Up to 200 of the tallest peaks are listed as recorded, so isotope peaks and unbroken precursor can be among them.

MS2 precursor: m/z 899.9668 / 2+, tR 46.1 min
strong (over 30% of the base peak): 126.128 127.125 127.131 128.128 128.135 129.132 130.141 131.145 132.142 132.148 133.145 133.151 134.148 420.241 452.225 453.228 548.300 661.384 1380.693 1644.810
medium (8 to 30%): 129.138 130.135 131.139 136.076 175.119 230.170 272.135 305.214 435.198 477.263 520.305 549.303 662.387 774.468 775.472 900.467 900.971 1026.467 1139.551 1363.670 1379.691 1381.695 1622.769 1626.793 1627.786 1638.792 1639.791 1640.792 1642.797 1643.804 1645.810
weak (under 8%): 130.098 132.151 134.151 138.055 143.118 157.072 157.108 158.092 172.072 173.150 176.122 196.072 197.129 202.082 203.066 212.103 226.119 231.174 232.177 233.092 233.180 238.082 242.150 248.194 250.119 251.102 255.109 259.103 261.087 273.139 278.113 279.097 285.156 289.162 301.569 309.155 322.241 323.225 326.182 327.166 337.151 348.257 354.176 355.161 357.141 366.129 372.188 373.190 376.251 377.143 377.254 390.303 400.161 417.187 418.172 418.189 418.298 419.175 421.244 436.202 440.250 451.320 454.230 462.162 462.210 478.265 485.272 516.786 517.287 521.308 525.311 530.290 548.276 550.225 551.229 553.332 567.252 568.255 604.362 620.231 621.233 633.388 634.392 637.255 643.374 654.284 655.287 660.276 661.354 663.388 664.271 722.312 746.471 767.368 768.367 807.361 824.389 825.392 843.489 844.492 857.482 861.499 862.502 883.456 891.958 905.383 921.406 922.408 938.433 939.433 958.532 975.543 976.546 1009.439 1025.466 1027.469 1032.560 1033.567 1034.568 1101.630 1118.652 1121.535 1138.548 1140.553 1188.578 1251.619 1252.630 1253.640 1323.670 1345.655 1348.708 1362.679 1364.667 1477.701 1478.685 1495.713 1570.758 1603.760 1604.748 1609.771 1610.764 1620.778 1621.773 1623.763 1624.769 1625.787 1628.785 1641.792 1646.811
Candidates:
- (+304.21)-DGALLSNGISDYNR - 99%
Formula: C70[13C]7H124N20[15N]2O27
Cleavages seen: 13 of 13
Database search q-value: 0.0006
Protein: Sidekick cell adhesion molecule 2 (Sdk2, A0A0G2K999)
Annotation:
452.23 → y3
131.15 → reporter ion
133.15 → reporter ion
127.13 → reporter ion
129.13 → reporter ion
130.14 → reporter ion
128.13 → reporter ion
128.14 → reporter ion
134.15 → reporter ion
132.14 → reporter ion
127.13 → reporter ion
133.15 → reporter ion
126.13 → reporter ion
132.15 → reporter ion
420.24 → b1
453.23 → y3 M+1
548.30 → b3
661.38 → b4
175.12 → y1
662.39 → b4 M+1
1379.69 → y13
130.14 → reporter ion
136.08 → Imm-Y
129.14 → reporter ion
520.31 → a3
774.47 → b5
272.14 → y2-NH3
477.26 → b2
549.30 → b3 M+1
435.20 → y3-NH3
775.47 → b5 M+1
305.21 → intact tag
1139.55 → y10 M+1
131.14 → reporter ion
158.09 → y1-NH3
421.24 → b1 M+1
824.39 → y7
1138.55 → y10
1025.47 → y9
633.39 → a4
825.39 → y7 M+1
654.28 → y5
521.31 → a3 M+1
567.25 → y4
454.23 → y3 M+2
478.27 → b2 M+1
1032.56 → b8
176.12 → y1 M+1
921.41 → y8-NH3
938.43 → y8
278.11 → internal YN
251.10 → internal DY-CO
289.16 → y2
655.29 → y5 M+1
366.13 → internal SDY
436.20 → y3-NH3 M+1
922.41 → y8-NH3 M+1
259.10 → internal SNG
372.19 → internal LSNG
550.23 → y4-NH3
568.26 → y4 M+1
861.50 → b6
285.16 → internal NGI
1140.55 → y10 M+2
807.36 → y7-NH3
862.50 → b6 M+1
746.47 → a5
132.15 → reporter ion
767.37 → y6
551.23 → y4-NH3 M+1
242.15 → internal GAL
634.39 → a4 M+1
134.15 → reporter ion
172.07 → internal NG
202.08 → internal SN
975.54 → b7
843.49 → b6-H2O
844.49 → b6-H2O M+1
663.39 → b4 M+2
203.07 → internal SD
637.26 → y5-NH3
643.37 → b4-H2O
250.12 → internal YN-CO
157.11 → y1-H2O
279.10 → internal DY
273.14 → y2-NH3 M+1
530.29 → b3-H2O
768.37 → y6 M+1

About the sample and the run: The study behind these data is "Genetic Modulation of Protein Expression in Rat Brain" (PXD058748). This one is from Rattus norvegicus. Sample conditions: material: whole brain. The proteins underwent trypsin digestion. The peptide ions were fragmented by HCD; the mass spectrometer was Orbitrap Fusion.